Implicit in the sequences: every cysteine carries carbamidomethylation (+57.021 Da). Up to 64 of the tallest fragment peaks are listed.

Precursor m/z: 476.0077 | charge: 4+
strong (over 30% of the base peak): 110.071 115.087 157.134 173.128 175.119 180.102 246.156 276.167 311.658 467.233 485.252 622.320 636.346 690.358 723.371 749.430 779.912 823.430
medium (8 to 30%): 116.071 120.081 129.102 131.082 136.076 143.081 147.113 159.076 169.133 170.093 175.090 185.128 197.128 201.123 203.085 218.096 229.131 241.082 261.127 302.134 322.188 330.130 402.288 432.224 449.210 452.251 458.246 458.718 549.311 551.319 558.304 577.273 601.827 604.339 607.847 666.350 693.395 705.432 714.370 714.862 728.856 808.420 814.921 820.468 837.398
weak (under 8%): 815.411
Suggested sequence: LAASLNEARQ(+0.98)ELSDKVR
Confidence: 90%
Alternatives: none
Molecular formula: C79H137N25O29; Mass error: +0.2 ppm; Intensity explained: 28%; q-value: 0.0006; Source protein: Laminin subunit alpha-3 (LAMA3, Q16787); Neutral mass: 1900.002 Da
Identified fragments: 157.13 (a2), 175.12 (y1), 185.13 (b2), 601.83 (y10 2+), 604.34 (y5), 666.35 (y11 2+), 714.37 (y12-H2O 2+), 714.86 (y12-NH3 2+), 723.37 (y12 2+), 779.91 (y13 2+), 814.92 (y14-NH3 2+), 823.43 (y14 2+)

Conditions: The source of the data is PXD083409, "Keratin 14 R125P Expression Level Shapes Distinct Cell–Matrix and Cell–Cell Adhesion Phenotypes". In terms of species, the sample is from Homo sapiens. Sample conditions: material: integrin adhesion complexes from keratinocytes; time: 72 h culture; extract: DTBP-crosslinked integrin adhesion complex isolation, in-gel trypsin digestion. The peptides come from proteins digested with trypsin. For these measurements the instrument was Q Exactive HF.